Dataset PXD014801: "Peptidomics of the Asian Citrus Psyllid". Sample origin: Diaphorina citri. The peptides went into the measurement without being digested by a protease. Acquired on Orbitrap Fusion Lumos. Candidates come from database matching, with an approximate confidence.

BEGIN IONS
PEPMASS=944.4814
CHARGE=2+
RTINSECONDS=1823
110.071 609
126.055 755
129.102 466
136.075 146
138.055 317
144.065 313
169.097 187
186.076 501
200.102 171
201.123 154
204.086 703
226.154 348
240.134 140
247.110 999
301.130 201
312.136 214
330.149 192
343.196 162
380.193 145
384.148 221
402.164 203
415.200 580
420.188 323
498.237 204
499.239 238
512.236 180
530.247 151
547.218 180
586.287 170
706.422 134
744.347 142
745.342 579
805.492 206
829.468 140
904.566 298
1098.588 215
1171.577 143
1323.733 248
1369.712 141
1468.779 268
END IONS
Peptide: DGQTYPKPGQVVVVHYT
How sure: probable, 90%
Elemental formula: C86H130N22O26
Monoisotopic mass: 1886.9527 Da
Precursor error: -2.3 ppm
Backbone bonds with an ion: 6 of 16
Order not shown by the fragments: D1-T4, P6-K7, P8-V11, H15-T17
Fragment assignments: 420.19 -> y3, 1098.59 -> y10, 1323.73 -> y12, 402.16 -> b4, 1171.58 -> b11, 586.29 -> b11++, 1369.71 -> b13, 1468.78 -> b14, 384.15 -> b4-H2O, 547.22 -> b5-H2O, 110.07 -> immonium H, 136.08 -> immonium Y